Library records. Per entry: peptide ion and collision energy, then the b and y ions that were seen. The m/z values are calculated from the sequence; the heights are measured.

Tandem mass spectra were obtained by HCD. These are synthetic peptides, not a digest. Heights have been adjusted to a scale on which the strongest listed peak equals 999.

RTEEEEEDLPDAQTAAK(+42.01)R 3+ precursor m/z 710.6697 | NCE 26
175.119 ... 40 "y(1)"
345.224 ... 40 "y(2)"
358.706 ... 10 "y(6)(2+)"
387.199 ... 20 "b(3)"
416.262 ... 130 "y(3)"
452.188 ... 30 "b(7)(2+)"
487.299 ... 190 "y(4)"
500.265 ... 999 "y(9)(2+)"
509.702 ... 90 "b(8)(2+)"
516.241 ... 40 "b(4)"
556.807 ... 60 "y(10)(2+)"
566.244 ... 30 "b(9)(2+)"
588.346 ... 290 "y(5)"
645.284 ... 70 "b(5)"
672.284 ... 10 "b(11)(2+)"
707.802 ... 20 "b(12)(2+)"
716.405 ... 170 "y(6)"
771.831 ... 10 "b(13)(2+)"
774.326 ... 120 "b(6)"
787.442 ... 120 "y(7)"
822.355 ... 50 "b(14)(2+)"
902.469 ... 130 "y(8)"
999.522 ... 669 "y(9)"
1018.396 ... 779 "b(8)"
1131.480 ... 899 "b(9)"
1343.560 ... 40 "b(11)"
1414.597 ... 30 "b(12)"

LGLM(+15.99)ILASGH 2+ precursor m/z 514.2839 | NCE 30
156.077 ... 460 "y(1)"
171.113 ... 500 "b(2)"
213.098 ... 270 "y(2)"
284.197 ... 490 "b(3)"
300.130 ... 509 "y(3)"
371.167 ... 749 "y(4)"
372.689 ... 280 "y(7)(2+)"
429.231 ... 310 "y(8)(2+)"
431.232 ... 519 "b(4)"
457.742 ... 60 "y(9)(2+)"
484.251 ... 999 "y(5)"
544.316 ... 210 "b(5)"
597.336 ... 889 "y(6)"
728.438 ... 30 "b(7)"
744.371 ... 649 "y(7)"
857.455 ... 70 "y(8)"
914.476 ... 350 "y(9)"

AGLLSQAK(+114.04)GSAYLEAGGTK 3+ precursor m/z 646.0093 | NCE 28
129.066 ... 70 "b(2)"
147.113 ... 100 "y(1)"
242.150 ... 879 "b(3)"
248.160 ... 40 "y(2)"
305.182 ... 70 "y(3)"
338.187 ... 60 "y(7)(2+)"
355.234 ... 180 "b(4)"
362.203 ... 160 "y(4)"
419.719 ... 110 "y(8)(2+)"
433.241 ... 390 "y(5)"
442.266 ... 110 "b(5)"
514.280 ... 50 "b(10)(2+)"
562.283 ... 799 "y(6)"
570.325 ... 90 "b(6)"
641.362 ... 140 "b(7)"
648.333 ... 310 "y(12)(2+)"
675.367 ... 919 "y(7)"
683.852 ... 420 "y(13)(2+)"
747.881 ... 60 "y(14)(2+)"
791.397 ... 899 "y(15)(2+)"
838.430 ... 849 "y(8)"
847.939 ... 430 "y(16)(2+)"
904.481 ... 140 "y(17)(2+)"
909.468 ... 360 "y(9)"
932.992 ... 80 "y(18)(2+)"
940.521 ... 50 "b(9)"
996.500 ... 230 "y(10)"
1053.521 ... 999 "y(11)"
1098.590 ... 100 "b(11)"
1261.654 ... 60 "b(12)"
1295.659 ... 150 "y(12)"
1366.696 ... 130 "y(13)"